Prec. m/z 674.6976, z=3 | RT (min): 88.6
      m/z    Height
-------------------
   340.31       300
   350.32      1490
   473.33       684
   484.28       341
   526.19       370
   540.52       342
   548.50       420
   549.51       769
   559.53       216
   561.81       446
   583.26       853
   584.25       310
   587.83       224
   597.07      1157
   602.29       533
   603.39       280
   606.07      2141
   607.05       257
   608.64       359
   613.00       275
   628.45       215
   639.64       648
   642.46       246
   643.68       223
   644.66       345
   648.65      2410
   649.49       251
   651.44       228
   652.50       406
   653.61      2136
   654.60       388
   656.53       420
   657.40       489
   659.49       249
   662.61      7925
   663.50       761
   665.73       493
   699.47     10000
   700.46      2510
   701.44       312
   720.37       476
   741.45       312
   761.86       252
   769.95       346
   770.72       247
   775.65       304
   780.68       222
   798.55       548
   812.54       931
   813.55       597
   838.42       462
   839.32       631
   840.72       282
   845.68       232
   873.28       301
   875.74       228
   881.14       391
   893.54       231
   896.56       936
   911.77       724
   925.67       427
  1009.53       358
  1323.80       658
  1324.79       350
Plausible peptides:
1. AGAFHVSKPSDLIPELQGR, probability 99%
Chemical formula: C90H144N26O27 | Error: +0.8 ppm | Backbone bonds with an ion: 7 of 18 | Protein match: ATP-dependent protease ATPase subunit HslU (hslU, A6QGF4) | Species: Staphylococcus aureus
Annotated peaks: 473.33 y4, 699.47 y6, 350.32 y6 2+, 812.54 y7, 925.67 y8, 613.00 y11 2+, 769.95 y14 2+, 484.28 b5, 583.26 b6, 798.55 b8, 606.07 b12 2+, 1323.80 b13, 662.61 b13 2+, 775.65 b15 2+, 597.07 b12-H2O 2+, 653.61 b13-H2O 2+, 584.25 b6 isotope, 700.46 y6 isotope, 813.55 y7 isotope, 1324.79 b13 isotope

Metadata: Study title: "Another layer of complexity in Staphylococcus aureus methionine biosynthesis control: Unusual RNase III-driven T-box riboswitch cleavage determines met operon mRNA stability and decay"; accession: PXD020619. Organism of origin: Staphylococcus aureus subsp. aureus str. Newman. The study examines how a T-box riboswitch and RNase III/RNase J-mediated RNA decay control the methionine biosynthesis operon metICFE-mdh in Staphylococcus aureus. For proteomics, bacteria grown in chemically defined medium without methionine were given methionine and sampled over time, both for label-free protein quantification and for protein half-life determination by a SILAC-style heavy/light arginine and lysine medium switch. Recorded for this sample: strain: Newman; material: cells; medium: chemically defined medium without methionine; treatment: methionine addition after methionine deprivation; dose: 10 mM methionine; time: 240 min after methionine addition; method: Orbitrap Elite, label-free. Digest: trypsin. Fragmented using CID. Fragment masses are of low resolution, good to about 0.5 m/z.